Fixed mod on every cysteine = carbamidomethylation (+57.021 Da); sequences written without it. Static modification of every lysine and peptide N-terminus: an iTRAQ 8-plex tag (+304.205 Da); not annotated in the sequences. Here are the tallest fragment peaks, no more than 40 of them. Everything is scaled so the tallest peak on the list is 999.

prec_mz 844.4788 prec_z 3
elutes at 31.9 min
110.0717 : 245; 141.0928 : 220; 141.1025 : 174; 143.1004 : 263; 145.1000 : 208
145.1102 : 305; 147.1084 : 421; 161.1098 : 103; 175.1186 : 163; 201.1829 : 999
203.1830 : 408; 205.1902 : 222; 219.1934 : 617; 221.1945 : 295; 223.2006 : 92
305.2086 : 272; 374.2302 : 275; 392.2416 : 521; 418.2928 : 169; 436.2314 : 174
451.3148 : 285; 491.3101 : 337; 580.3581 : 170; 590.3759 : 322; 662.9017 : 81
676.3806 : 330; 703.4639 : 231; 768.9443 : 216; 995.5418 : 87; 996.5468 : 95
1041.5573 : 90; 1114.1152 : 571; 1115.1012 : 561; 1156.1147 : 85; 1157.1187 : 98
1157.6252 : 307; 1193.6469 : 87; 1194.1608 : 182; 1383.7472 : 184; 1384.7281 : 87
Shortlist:
1. SVVLASHLGRPDGCVVEK (probable, 90%)
Modified residues: only the fixed ones; Calculated monoisotopic mass: 2530.4151 Da; Matched intensity: 27%; Cleavages seen: 8 of 17; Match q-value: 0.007; Neutral mass: 2530.415 Da; Order not shown by the fragments: A5-R10, P11-D12, G13-V16
Peaks accounted for: y1 = 451.3148, y2 = 580.3581, y6 = 995.5418, b1 = 392.2416, b2 = 491.3101, b3 = 590.3759, b4 = 703.4639, b10^2 = 662.9017, b12^2 = 768.9443, imm H = 110.0717, tag ion = 305.2086, y6 13C = 996.5468

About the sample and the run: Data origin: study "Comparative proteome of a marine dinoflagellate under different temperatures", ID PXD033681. Source organism: Prorocentrum donghaiense. Sample conditions: material: cells; medium: K medium in filtered seawater (30 psu); itraq mix: 19, 22, 25 and 28 °C, two biological replicates each. Proteolytic enzyme: trypsin. Acquisition: HCD on Q Exactive.